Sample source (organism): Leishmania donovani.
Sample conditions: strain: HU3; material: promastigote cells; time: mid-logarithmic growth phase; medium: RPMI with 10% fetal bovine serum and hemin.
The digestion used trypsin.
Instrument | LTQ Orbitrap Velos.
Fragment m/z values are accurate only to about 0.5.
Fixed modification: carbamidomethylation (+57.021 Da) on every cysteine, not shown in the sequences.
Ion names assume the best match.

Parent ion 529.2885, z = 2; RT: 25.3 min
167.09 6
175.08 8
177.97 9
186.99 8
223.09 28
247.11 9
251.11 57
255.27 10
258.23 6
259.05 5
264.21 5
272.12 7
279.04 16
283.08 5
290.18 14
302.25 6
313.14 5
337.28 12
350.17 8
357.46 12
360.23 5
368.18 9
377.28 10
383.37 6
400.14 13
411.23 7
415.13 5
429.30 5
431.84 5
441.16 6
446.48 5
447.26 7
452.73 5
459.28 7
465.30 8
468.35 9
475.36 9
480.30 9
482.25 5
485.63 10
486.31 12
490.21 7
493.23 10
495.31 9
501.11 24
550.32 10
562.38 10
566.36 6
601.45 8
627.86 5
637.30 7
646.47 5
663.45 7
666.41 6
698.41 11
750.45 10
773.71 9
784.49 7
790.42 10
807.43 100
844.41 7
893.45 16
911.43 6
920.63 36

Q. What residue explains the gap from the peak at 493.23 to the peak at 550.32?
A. The residue matching the gap of 57.09 is glycine (G), residue mass 57.02.

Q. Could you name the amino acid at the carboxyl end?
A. It is lysine (K).

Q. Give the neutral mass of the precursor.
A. 1056.562 Da, where the mass equals 2 times (m/z − 1.00728).

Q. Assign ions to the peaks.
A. a2+ (223.09) | y5++ (247.11) | b2+ (251.11) | b3-H2O+ (290.18) | b4-H2O+ or b8++ (377.28) | a5+ (480.30) | b5-H2O+ (490.21) | y5+ (493.23) | y6+ (550.32) | y7+ (663.45) | b7+ (666.41) | y8+ (750.45) | y9-NH3+ (790.42) | y9+ (807.43) | b10-H2O+ (893.45) | b10+ (911.43) | y10+ (920.63)

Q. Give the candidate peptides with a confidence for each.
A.
#1 HLGSLGTSGTK | 99%

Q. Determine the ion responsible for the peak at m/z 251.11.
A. The ion b2+ accounts for m/z 251.11: the first 2 residues (HL), charge 1+.

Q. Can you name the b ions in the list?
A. b2, b7 and b10.